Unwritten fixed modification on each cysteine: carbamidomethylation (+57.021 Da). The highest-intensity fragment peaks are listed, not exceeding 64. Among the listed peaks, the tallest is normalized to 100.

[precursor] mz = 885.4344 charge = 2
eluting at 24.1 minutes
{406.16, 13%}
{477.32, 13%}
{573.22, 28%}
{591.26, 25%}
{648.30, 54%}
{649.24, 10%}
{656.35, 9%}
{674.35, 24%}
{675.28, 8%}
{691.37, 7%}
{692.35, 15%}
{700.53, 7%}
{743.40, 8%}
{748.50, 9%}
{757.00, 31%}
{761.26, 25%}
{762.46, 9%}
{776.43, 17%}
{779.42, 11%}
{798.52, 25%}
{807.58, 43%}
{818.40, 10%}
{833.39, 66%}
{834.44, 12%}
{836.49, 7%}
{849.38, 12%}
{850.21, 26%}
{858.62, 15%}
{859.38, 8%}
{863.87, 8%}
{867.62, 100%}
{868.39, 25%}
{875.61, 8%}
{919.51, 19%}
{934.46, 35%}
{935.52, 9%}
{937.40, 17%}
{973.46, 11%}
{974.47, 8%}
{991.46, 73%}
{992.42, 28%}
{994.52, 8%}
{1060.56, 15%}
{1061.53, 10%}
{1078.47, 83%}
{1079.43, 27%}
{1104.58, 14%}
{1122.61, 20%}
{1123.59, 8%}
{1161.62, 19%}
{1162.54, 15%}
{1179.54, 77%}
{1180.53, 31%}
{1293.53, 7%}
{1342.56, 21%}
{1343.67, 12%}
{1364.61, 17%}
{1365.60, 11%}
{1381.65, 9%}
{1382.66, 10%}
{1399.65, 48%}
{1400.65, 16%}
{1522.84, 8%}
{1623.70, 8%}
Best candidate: GVTLGYTSGTGQGNASATK (0.99)
Molecular formula: C73H120N22O29
Calculated mass: 1768.8592 Da
Precursor mass error: -2.8 ppm
Intensity explained: 77%
Protein: Lipoprotein LpqH (lpqH, P9WK61)
Protein positions: 107-125
Termini: one end was not made by the enzyme
Residues the ladder does not order: G1-V2, G13-N14, S16-A17
Ions assigned: 406.16 [y4+]; 477.32 [y5+]; 648.30 [y7+]; 776.43 [y8+]; 833.39 [y9+]; 934.46 [y10+]; 991.46 [y11+]; 1078.47 [y12+]; 1179.54 [y13+]; 1342.56 [y14+]; 1399.65 [y15+]; 700.53 [y15++]; 757.00 [y16++]; 807.58 [y17++]; 692.35 [b7+]; 779.42 [b8+]; 836.49 [b9+]; 937.40 [b10+]; 994.52 [b11+]; 1122.61 [b12+]; 1293.53 [b14+]; 1364.61 [b15+]; 1522.84 [b17+]; 1623.70 [b18+]; 973.46 [y11-H2O+]; 1381.65 [y15-H2O+]; 691.37 [y15-H2O++]; 798.52 [y17-H2O++]; 674.35 [b7-H2O+]; 818.40 [b9-H2O+]; 919.51 [b10-H2O+]; 1104.58 [b12-H2O+]; 573.22 [b6-H2O+ or y6-H2O+]; 591.26 [y6+ or b6+]; 1161.62 [b13-H2O+ or y13-H2O+]; 649.24 [y7+ isotope]; 675.28 [b7-H2O+ isotope]; 834.44 [y9+ isotope]; 935.52 [y10+ isotope]; 992.42 [y11+ isotope]; 1079.43 [y12+ isotope]; 1123.59 [b12+ isotope]; 1180.53 [y13+ isotope]; 1343.67 [y14+ isotope]; 1365.60 [b15+ isotope]; 1400.65 [y15+ isotope]

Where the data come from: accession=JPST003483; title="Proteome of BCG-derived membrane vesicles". The material is from Mycobacterium tuberculosis variant bovis BCG. The sample: strain: BCG; material: membrane vesicles; extract: SDS-PAGE in-gel tryptic digest. The protease used was trypsin. The mass spectrometer was LTQ Orbitrap Velos Pro. MS2 resolution: low (0.5 m/z tolerance).